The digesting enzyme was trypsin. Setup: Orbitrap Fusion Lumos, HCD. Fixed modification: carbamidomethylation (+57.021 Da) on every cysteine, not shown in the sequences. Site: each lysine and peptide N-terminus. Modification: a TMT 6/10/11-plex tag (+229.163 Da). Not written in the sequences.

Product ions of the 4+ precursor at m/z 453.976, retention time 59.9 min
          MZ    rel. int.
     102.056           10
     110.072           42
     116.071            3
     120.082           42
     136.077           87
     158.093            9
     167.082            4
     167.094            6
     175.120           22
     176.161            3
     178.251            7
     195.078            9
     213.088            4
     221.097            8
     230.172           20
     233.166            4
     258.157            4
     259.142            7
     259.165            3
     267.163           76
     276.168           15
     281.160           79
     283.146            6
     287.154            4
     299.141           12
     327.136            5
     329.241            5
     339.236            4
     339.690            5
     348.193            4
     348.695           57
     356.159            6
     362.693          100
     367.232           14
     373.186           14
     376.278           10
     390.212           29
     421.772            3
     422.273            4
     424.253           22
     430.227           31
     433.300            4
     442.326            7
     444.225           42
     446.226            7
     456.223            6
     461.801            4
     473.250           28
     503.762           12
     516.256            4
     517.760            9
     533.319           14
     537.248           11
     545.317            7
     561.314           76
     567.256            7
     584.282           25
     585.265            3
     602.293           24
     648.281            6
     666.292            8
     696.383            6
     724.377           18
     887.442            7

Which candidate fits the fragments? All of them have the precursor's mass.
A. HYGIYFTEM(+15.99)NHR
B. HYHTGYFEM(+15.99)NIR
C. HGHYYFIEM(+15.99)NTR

(C)
Count the b and y ions that match: 2 for A, 2 for B and 14 for C.

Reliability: 0.99
Fragment annotation:
102.056  imm. E
110.072  imm. H
120.082  imm. F
136.077  imm. Y
158.093  y1-NH3
175.120  y1
230.172  cleaved tag
258.157  y2-H2O
259.142  y2-NH3
276.168  y2
281.160  b3(2+)
299.141  YY-CO internal
327.136  YY internal
339.236  a1
362.693  b4(2+)
367.232  b1
373.186  y3-NH3
390.212  y3
424.253  b2
444.225  b5(2+)
473.250  y4-CH4SO
517.760  b6(2+)
533.319  a3
537.248  y4
561.314  b3
602.293  y5-CH4SO
648.281  y5-H2O
666.292  y5
696.383  a4
724.377  b4
887.442  b5